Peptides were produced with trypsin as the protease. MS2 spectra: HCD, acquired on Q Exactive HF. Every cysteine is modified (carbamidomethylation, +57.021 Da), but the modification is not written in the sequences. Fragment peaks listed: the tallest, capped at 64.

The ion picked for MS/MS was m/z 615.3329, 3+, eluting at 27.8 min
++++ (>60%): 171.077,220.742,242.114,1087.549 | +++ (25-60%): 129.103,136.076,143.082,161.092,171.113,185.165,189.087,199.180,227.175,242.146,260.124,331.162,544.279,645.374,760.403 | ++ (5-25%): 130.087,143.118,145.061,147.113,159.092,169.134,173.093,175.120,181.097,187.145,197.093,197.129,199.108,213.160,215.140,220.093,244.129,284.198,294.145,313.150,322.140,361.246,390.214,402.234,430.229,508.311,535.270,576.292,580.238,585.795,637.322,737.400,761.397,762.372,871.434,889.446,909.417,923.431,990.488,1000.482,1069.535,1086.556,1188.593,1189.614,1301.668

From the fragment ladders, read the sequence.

Precursor m/z 615.3329 at 3+ works out to 1842.977 Da neutral mass.

Starting from water plus a proton (19.018), the y series reads from the C-terminus:
y1 147.113: +128.095 = K
y3 361.246: +214.133 = a mass that would fit L/I + T
y4 508.311: +147.065 = F
y5 645.374: +137.063 = H
y6 760.403: +115.029 = maybe D
y7 889.446: +129.043 = E
y8 990.488: +101.042 = T
y9 1087.549: +97.061 = P
y10 1188.593: +101.044 = T
y11 1301.668: +113.075 = L/I
Delta (MH+ - last y): 542.32 = unidentified residues

Reading the b ions from the N-terminus, with a proton (1.007) as the start:
b2 189.087: +188.080 = a mass that would fit G + M, or S + T
b3 260.124: +71.037 = A
b4 331.162: +71.038 = A
b5 430.229: +99.067 = V

b 430.229 plus y 1301.668 differs from the neutral mass plus two protons by 113.09 = L/I

These singly charged ions give only part of the sequence: <188.080>AAVLLTPTE<115.029>HF<214.133>K. Read L as L or I.

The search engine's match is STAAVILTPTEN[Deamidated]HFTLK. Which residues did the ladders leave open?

188.080: ST, 188.080 by calculation
115.029: N[Deamidated], 115.027 by calculation
214.133: TL, 214.132 by calculation
Total: 1842.973 Da calculated, 1842.977 Da from the precursor.

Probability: 0.99
Annotation: 129.10: y1-18, 130.09: y1-17, 143.08: internal AA, 143.12: internal AV-28, 147.11: y1, 161.09: a2, 171.08: b2-18, 171.11: internal AV, 173.09: internal TA, 181.10: internal TP-18, 185.17: internal VI-28, 187.15: internal LT-28, 189.09: b2, 197.13: internal LT-18, 199.11: internal TP, 199.18: internal IL-28, 213.16: internal VI, 215.14: internal LT, 227.18: internal IL, 242.11: b3-18, 244.13: internal TAA, 260.12: b3, 284.20: internal AVI, 313.15: b4-18, 331.16: b4, 361.25: y3, 402.23: a5, 430.23: b5, 508.31: y4, 535.27: y9-18^2, 544.28: y9^2, 580.24: internal PTEN[Deamidated]H, 585.80: y10-18^2, 645.37: y5, 760.40: y6, 871.43: y7-18, 889.45: y7, 990.49: y8, 1069.54: y9-18, 1087.55: y9, 1188.59: y10, 1301.67: y11